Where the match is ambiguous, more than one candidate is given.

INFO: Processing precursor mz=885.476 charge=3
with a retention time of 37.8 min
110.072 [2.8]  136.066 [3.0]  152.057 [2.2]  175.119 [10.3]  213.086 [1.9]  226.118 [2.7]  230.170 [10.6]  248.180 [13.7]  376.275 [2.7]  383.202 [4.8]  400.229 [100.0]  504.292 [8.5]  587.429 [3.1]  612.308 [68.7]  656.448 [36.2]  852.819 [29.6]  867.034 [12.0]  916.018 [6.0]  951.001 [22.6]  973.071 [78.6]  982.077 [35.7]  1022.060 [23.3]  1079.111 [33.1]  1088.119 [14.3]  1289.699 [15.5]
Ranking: {"[TMT6plex]-K[TMT6plex]S[Phospho]PRPAGPQLFLPDPDPQR": "90%"}
Elemental formula: C111[13C]8H191N30[15N]2O34P | Intensity explained: 83% | Bonds covered: 7 of 18 | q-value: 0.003 | Protein: Protein PAXX (PAXX, Q9BUH6) | Neutral mass: 2653.406 Da
Fragment assignments: 175.119 -> y1 | 213.086 -> internal PD | 226.118 -> internal PQ | 230.170 -> cleaved tag | 383.202 -> y3-NH3 | 400.229 -> y3 | 504.292 -> b4²⁺ | 587.429 -> b1 | 612.308 -> y5 | 656.448 -> b2-H3PO4 | 852.819 -> prec-H3PO4³⁺ | 867.034 -> b12-H3PO4²⁺ | 916.018 -> b12²⁺ | 951.001 -> y17²⁺ | 973.071 -> b14-H3PO4²⁺ | 1022.060 -> b14²⁺ | 1079.111 -> b16-H3PO4²⁺

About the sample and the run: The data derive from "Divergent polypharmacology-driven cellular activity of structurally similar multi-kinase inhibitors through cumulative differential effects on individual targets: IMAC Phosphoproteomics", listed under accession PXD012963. Sample source (organism): Homo sapiens. Sample conditions: strain: NCI-H1155; material: cells; health: lung cancer cell line; dose: 1 µM; time: 3 h; extract: IMAC phosphopeptide enrichment; tmt channels: DMSO vehicle, foretinib, cabozantinib (duplicates each). Proteolysis was carried out with trypsin. Instrument = Q Exactive.